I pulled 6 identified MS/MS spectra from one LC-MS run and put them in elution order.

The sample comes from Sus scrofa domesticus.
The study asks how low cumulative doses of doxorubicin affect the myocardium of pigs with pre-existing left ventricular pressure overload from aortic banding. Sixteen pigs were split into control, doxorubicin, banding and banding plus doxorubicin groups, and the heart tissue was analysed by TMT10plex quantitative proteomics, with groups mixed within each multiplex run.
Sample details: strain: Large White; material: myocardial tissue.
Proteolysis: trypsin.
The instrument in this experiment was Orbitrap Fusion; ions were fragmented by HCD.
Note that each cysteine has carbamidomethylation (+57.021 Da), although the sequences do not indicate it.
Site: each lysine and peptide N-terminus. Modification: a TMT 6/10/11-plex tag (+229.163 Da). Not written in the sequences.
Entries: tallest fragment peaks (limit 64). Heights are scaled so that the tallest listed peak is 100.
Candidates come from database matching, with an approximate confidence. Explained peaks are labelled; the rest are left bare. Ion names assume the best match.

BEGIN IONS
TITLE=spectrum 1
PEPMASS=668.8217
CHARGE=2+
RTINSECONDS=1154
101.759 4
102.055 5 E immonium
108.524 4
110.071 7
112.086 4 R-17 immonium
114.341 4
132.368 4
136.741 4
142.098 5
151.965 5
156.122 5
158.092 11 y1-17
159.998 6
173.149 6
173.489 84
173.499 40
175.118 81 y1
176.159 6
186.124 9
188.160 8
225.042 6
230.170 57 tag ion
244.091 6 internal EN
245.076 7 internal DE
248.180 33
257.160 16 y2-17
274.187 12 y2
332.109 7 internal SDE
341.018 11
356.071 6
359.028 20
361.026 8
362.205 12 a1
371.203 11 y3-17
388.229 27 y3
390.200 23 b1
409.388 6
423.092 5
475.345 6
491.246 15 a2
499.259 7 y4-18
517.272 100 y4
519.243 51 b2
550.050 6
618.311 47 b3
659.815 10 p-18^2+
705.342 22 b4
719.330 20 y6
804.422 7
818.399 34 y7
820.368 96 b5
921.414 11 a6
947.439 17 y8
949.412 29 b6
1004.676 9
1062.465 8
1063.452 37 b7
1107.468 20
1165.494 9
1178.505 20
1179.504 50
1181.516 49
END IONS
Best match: CEVSDENVR (99%)
Chemical formula: C50[13C]4H90N15[15N]O21S | Cleavages seen: 8 of 8

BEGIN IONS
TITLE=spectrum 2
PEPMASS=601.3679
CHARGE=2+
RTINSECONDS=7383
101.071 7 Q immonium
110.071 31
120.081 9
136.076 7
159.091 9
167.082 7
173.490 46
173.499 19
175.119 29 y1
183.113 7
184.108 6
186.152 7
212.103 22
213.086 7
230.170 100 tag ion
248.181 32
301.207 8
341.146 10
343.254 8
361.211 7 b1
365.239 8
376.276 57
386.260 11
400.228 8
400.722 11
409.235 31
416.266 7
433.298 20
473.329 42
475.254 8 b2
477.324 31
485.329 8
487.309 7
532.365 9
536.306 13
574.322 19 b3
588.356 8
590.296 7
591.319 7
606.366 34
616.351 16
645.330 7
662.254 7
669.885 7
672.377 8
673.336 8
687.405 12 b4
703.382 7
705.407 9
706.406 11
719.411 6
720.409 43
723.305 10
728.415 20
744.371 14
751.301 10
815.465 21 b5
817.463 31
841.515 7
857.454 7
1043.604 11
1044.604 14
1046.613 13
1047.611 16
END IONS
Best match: MNVLQIVR (90%)
Chemical formula: C50[13C]4H97N14[15N]O13S | Cleavages seen: 6 of 7

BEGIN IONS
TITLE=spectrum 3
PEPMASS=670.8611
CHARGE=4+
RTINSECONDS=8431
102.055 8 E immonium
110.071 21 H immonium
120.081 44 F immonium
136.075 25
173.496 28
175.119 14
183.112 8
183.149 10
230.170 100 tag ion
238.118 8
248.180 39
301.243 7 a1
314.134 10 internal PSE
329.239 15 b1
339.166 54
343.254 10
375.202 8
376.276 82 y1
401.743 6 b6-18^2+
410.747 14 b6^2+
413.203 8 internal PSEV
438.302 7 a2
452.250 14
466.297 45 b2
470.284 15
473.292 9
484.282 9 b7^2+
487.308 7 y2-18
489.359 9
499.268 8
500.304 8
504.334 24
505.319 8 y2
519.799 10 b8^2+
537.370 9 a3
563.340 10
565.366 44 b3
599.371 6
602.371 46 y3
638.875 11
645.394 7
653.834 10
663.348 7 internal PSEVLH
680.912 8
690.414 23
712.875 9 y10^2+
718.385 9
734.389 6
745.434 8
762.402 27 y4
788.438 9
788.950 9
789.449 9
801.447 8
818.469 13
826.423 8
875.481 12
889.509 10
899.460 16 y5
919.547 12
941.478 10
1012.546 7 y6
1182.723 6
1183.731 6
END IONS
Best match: VHVPTGFAAFPSEVLHCPEK (99%)
Chemical formula: C118[13C]8H192N28[15N]2O32S | Cleavages seen: 13 of 19

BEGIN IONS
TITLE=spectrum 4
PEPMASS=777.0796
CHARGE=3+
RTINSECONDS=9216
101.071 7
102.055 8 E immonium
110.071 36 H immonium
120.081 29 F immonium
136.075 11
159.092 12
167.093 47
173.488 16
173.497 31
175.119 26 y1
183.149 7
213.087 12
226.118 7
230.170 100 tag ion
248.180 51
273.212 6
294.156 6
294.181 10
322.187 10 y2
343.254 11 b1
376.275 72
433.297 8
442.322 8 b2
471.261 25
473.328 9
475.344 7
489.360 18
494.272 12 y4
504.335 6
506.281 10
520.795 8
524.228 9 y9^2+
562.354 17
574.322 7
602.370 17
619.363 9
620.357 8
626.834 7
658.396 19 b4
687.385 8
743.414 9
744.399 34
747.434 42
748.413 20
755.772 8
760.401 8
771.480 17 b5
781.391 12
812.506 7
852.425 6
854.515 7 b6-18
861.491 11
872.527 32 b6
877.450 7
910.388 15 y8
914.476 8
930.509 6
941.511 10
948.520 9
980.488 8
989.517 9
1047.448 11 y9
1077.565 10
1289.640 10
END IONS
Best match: LVSELTPLTVHEGDDATFR (99%)
Chemical formula: C100[13C]4H166N25[15N]O34 | Cleavages seen: 10 of 18

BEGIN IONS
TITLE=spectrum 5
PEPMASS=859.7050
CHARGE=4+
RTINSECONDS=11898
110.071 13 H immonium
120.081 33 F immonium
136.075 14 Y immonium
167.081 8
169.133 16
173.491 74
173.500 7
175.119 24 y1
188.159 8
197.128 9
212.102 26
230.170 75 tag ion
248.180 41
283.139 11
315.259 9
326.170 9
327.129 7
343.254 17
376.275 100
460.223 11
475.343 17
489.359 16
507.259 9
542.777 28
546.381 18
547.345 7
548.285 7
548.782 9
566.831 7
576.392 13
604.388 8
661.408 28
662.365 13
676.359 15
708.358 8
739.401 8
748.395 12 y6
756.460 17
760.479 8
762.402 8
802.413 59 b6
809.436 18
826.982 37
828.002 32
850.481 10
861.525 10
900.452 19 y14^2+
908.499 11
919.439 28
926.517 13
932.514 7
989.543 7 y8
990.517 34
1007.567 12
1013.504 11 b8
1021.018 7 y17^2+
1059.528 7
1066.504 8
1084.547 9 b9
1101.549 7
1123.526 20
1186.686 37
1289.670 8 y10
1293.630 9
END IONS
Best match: GIETGDPNAVVIGLAPEHFHYQILNQAFR (90%)
Chemical formula: C154[13C]4H240N41[15N]O44 | Cleavages seen: 9 of 28
Likely also present: VM[Oxidation]AENEFGIGVPVETVDAVK (3+, m/z 860.13): y1 376.275, y2 475.343, y3 546.381, y4 661.408, y5 760.479, y6 861.525, b6 919.439, b7 1066.504, b8 1123.526, y9 1186.686, b10 1293.630

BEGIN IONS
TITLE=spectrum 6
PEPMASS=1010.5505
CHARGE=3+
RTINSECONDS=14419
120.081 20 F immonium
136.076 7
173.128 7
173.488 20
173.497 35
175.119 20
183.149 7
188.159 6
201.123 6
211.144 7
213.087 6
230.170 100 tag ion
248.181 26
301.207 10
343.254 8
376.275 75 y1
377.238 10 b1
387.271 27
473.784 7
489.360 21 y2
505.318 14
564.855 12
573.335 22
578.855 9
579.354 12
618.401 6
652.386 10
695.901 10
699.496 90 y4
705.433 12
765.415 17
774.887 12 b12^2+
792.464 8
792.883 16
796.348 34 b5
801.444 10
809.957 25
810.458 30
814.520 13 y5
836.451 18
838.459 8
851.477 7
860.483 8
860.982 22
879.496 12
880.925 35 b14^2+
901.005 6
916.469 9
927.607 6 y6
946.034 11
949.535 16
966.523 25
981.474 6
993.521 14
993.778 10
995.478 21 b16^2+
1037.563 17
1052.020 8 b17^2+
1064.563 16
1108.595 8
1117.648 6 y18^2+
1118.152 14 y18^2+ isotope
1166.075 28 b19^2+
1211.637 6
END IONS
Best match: FCSGDSRPEGLLPDTQLLDPLLK (90%)
Chemical formula: C129[13C]8H223N31[15N]2O41S | Cleavages seen: 10 of 22